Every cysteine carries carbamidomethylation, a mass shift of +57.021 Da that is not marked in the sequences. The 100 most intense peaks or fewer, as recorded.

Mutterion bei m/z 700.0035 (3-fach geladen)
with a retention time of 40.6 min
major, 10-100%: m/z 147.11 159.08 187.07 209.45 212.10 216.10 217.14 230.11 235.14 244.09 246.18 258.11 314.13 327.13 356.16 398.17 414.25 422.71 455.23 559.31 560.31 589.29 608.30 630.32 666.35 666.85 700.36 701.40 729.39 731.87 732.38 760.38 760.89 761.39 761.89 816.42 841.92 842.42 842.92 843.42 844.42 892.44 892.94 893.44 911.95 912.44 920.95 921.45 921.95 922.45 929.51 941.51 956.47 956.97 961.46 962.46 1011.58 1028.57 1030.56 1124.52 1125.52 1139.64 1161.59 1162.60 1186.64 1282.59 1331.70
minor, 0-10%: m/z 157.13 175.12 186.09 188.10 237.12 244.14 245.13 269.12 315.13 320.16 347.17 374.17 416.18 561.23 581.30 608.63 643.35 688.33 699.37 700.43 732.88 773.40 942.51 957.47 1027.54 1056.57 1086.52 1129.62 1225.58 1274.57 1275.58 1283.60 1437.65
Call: ADAGTYGMGIMTVRDPSEVK
Assignment confidence: confident, 99%
Alternatives: none
Precursor mass error: +0.8 ppm
Explained intensity: 66%
Bond coverage: 13 of 19
From protein: Gamma-glutamate-cysteine ligase (gshA, Q0KEU8)
Location: 286-305
Species: Cupriavidus necator
Observed mass: 2096.989 Da
Order taken from the database: A1-D2, G9-I10, V13-D15, P16-E18
Matched peaks: 147.11 y1, 246.18 y2, 559.31 y5, 929.51 y8, 1030.56 y9, 1161.59 y10, 581.30 y10 2+, 1331.70 y12, 666.35 y12 2+, 731.87 y13 2+, 760.38 y14 2+, 841.92 y15 2+, 892.44 y16 2+, 920.95 y17 2+, 956.47 y18 2+, 187.07 b2, 258.11 b3, 315.13 b4, 416.18 b5, 911.95 y17-H2O 2+, 398.17 b5-H2O, 561.23 b6-H2O, 159.08 a2, 230.11 a3, 217.14 IM-CO internal, 244.09 DAG internal, 245.13 IM internal, 314.13 PSE internal, 560.31 y5 isotope, 666.85 y12 2+ isotope, 732.38 y13 2+ isotope, 732.88 y13 2+ 2nd isotope, 760.89 y14 2+ isotope, 761.39 y14 2+ 2nd isotope, 761.89 y14 2+ 3rd isotope, 842.42 y15 2+ isotope, 842.92 y15 2+ 2nd isotope, 843.42 y15 2+ 3rd isotope, 892.94 y16 2+ isotope, 893.44 y16 2+ 2nd isotope, 912.44 y17-H2O 2+ isotope, 921.45 y17 2+ isotope, 921.95 y17 2+ 2nd isotope, 922.45 y17 2+ 3rd isotope, 956.97 y18 2+ isotope, 957.47 y18 2+ 2nd isotope, 1162.60 y10 isotope

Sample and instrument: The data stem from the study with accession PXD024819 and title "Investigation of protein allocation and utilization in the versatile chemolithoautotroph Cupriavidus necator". The analysed material came from Cupriavidus necator H16. Sample details: strain: H16 (DSM 428); genome: GCA_000009285.2; material: whole cells; setting: chemostat steady state; medium: minimal medium, ammonium limitation (fructose carbon source); dilution rate: 0.20 per hour. Protease used: trypsin. Spectra from Q Exactive HF, fragmentation method HCD.